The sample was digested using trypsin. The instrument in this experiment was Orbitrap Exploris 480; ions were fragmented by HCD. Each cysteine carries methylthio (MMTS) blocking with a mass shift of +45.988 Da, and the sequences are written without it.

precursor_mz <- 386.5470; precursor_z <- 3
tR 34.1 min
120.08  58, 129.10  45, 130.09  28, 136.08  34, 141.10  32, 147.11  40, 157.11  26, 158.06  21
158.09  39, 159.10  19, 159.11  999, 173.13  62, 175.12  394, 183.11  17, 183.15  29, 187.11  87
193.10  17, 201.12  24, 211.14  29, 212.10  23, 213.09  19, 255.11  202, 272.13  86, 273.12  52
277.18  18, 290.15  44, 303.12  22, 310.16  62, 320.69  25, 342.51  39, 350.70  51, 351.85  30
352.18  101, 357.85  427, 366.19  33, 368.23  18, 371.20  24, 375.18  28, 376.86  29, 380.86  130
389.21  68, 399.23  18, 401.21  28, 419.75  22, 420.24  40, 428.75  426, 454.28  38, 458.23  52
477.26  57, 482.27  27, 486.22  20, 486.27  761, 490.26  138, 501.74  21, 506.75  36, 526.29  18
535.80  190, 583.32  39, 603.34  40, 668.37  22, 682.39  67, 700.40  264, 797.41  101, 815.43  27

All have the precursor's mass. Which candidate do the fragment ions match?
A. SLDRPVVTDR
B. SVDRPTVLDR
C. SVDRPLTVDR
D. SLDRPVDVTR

The peptide is SVDRPLTVDR (C). b and y ions matched to peaks: 6 for A, 10 for B, 13 for C and 5 for D.

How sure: near certain, 99%
Peaks accounted for:
mz,ion
157.11,y1-18
158.09,y1-17
159.11,a2
173.13,int TV-28
175.12,y1
183.11,int TV-18
183.15,int PL-28
187.11,b2
201.12,int TV
211.14,int PL
272.13,y2-18
273.12,y2-17
290.15,y2
350.70,y6^2
371.20,y3-18
389.21,y3
419.75,y7-18^2
420.24,y7-17^2
428.75,y7^2
458.23,b4
477.26,y8-18^2
482.27,int DRPL
486.27,y8^2
490.26,y4
526.29,int PLTVD
535.80,y9^2
603.34,y5
668.37,b6
682.39,y6-18
700.40,y6